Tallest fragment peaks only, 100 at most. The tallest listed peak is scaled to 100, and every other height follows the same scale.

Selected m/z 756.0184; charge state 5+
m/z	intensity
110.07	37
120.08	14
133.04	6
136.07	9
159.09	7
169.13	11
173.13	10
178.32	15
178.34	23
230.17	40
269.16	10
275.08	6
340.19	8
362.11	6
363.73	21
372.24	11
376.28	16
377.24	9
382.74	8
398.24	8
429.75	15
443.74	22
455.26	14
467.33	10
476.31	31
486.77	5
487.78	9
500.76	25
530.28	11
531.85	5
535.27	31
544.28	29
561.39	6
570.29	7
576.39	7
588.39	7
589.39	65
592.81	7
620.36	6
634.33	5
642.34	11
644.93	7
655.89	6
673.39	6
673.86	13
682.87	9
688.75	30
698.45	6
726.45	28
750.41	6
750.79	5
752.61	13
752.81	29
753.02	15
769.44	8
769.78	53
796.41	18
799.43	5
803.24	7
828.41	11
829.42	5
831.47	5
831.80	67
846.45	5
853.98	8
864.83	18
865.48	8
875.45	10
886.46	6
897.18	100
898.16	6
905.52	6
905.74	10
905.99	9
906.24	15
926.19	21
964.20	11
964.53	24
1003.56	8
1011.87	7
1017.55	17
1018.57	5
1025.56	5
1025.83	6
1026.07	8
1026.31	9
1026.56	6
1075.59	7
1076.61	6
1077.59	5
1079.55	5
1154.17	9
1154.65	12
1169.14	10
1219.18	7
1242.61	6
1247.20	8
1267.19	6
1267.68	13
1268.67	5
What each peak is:
ion	m/z
y1+ +K[TMT6plex]	376.28
y3+ +TV	576.39
y4++ +K[TMT6plex]	467.33
y5++ +E	531.85
y6++ +L	588.39
y7++ +L	644.93
y10++ +C[Carbamidomethyl]EE	853.98
y11+++ +K[TMT6plex]	688.75
y14+++ +GAD	769.78
y15++ +W	1247.20
y15+++	831.80
y16+++ +V	864.83
y17+++ +P	897.18
y18+++ +S	926.19
y19+++ +N	964.20
y20+++ +C[Carbamidomethyl]	1017.55
b1+ +[TMT6plex]-F	377.24
b2+ +V	476.31
b3+ +I	589.39
b4+ +H	726.45
b4++	363.73
b5++ +C[Carbamidomethyl]	443.74
b6++ +N	500.76
b7++ +S	544.28
b8++ +P	592.81
b9++ +V	642.34
b7-H2O++	535.27
b14-H2O++	1026.56
a3+	561.39
parent-NH3^5	752.61
C[Carbamidomethyl]N internal	275.08
C[Carbamidomethyl]NS internal	362.11
immonium H	110.07
immonium F	120.08
immonium C(cam)	133.04
immonium W	159.09
whole tag	230.17
parent-NH3^5 13C	752.81
parent-NH3^5 13C2	753.02
y19+++ 13C	964.53
Putative peptide: [TMT6plex]-FVIHC[Carbamidomethyl]NSPVWGADK[TMT6plex]C[Carbamidomethyl]EELLEK[TMT6plex]TVK[TMT6plex] (confidence 0.99)
PTMs: a TMT 6/10/11-plex tag on the N-terminus, carbamidomethylation on C5, a TMT 6/10/11-plex tag on K14, carbamidomethylation on C15, a TMT 6/10/11-plex tag on K21 and a TMT 6/10/11-plex tag on K24 | Formula: C159[13C]16H279N37[15N]4O46S2 | Calculated monoisotopic mass: 3775.0612 Da | Mass error: -1.5 ppm | Intensity explained: 63% | Backbone bonds with an ion: 18 of 23 | Source protein: Core histone macro-H2A.1 (MACROH2A1, O75367) | Protein positions: 269-292 | Species: Homo sapiens | Order not fixed by the main ion series: G11-D13, C15-E17, T22-V23

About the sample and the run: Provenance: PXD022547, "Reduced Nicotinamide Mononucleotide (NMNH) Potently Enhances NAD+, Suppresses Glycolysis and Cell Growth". The analysed material came from Homo sapiens. Recorded for this sample: material: cultured cells. Proteins were digested with trypsin. Instrument: Orbitrap Fusion Lumos; fragmentation: HCD.